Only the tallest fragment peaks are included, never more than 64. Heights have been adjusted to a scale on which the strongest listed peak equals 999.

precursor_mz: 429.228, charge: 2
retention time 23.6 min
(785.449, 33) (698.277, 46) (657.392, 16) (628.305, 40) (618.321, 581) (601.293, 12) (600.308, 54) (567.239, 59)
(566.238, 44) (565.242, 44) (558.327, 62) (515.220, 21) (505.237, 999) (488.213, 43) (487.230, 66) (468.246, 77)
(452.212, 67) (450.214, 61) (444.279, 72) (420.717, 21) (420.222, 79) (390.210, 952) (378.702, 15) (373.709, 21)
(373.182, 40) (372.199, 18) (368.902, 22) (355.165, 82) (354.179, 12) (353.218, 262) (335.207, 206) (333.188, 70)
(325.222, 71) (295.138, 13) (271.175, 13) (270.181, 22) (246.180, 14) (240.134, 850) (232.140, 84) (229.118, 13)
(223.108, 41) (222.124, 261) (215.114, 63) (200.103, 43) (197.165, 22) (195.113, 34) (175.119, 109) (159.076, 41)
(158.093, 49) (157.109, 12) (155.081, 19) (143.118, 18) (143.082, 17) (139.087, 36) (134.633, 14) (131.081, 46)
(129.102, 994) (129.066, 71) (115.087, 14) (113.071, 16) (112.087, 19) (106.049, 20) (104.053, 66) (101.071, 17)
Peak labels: 101.071 [immonium Q]; 112.087 [immonium R-NH3]; 131.081 [internal GT-CO]; 157.109 [y1-H2O]; 158.093 [y1-NH3]; 159.076 [internal GT]; 175.119 [y1]; 215.114 [y2-NH3]; 222.124 [b2-H2O]; 223.108 [b2-NH3]; 229.118 [internal ID]; 232.140 [y2]; 240.134 [b2]; 325.222 [a3]; 333.188 [y3]; 335.207 [b3-H2O]; 353.218 [b3]; 372.199 [y4-H2O]; 373.182 [y4-NH3]; 373.709 [y7^2]; 390.210 [y4]; 420.222 [p-H2O^2]; 420.717 [p-NH3^2]; 468.246 [b4]; 487.230 [y5-H2O]; 488.213 [y5-NH3]; 505.237 [y5]; 600.308 [y6-H2O]; 601.293 [y6-NH3]; 618.321 [y6]
ID: (pyro)-QKIDGTGR
Confidence in the match: 99%
PTMs: cyclisation to pyroglutamate on the N-terminus
Chemical formula: C35H60N12O13
Explained intensity: 71%
Bond coverage: 7 of 7
From protein: Low-density lipoprotein receptor-related protein 2 (LRP2, P98164)
Species: Homo sapiens
Residues whose order the peaks leave open: none
Probably mixed in: AGAVNPTVK (2+, m/z 428.75): 129.066 [b2]; 200.103 [b3]; 246.180 [y2]; 444.279 [y4]; 558.327 [y5]; 657.392 [y6]; 785.449 [y8]

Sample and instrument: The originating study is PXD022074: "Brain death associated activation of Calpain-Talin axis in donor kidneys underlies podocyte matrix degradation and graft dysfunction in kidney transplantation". Material from Homo sapiens was analysed. Conditions of this sample: run type: fraction series; material: kidney cortex biopsy, pooled; fraction: gel slice 02. Proteins were proteolysed with trypsin. Mass spectrometer used: Q Exactive HF.